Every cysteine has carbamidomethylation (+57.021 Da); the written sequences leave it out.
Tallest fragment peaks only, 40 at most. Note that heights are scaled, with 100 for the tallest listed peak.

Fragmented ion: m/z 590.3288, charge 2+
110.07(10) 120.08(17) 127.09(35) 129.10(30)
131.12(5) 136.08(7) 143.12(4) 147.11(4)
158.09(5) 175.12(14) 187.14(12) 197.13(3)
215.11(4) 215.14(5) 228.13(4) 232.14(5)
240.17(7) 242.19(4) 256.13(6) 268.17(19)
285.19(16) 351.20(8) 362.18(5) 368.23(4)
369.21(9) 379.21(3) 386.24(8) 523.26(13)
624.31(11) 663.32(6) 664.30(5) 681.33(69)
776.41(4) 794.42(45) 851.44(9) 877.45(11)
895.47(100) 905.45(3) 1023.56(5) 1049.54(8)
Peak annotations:
m/z 895.47: y9
m/z 681.33: y7
m/z 794.42: y8
m/z 129.10: a1
m/z 268.17: b2-NH3
m/z 120.08: immonium F
m/z 285.19: b2
m/z 175.12: y1
m/z 523.26: y5
m/z 187.14: internal TL-CO
m/z 624.31: y6
m/z 877.45: y9-H2O
m/z 369.21: b3-NH3
m/z 386.24: b3
m/z 663.32: y7-H2O
m/z 362.18: y3-NH3
m/z 158.09: y1-NH3
m/z 232.14: y2
m/z 215.14: internal TL
m/z 1023.56: y10
m/z 664.30: y7-NH3
m/z 368.23: b3-H2O
m/z 776.41: y8-H2O
m/z 215.11: y2-NH3
m/z 197.13: internal TL-H2O
m/z 379.21: y3
Assignment: (carb)-IKTLGTGSFGR (0.99)
Modifications: carbamylation on the N-terminus | Chemical formula: C51H86N16O16 | Calculated monoisotopic mass: 1178.6408 Da | Source protein: cAMP-dependent protein kinase catalytic subunit alpha (PRKACA, P17612) | Protein's organism: Homo sapiens | Measured neutral mass: 1178.643 Da | Residues whose order the peaks leave open: G7-S8

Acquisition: The sample was sourced from Homo sapiens. Proteins were proteolysed with trypsin. Ions fragmented via HCD.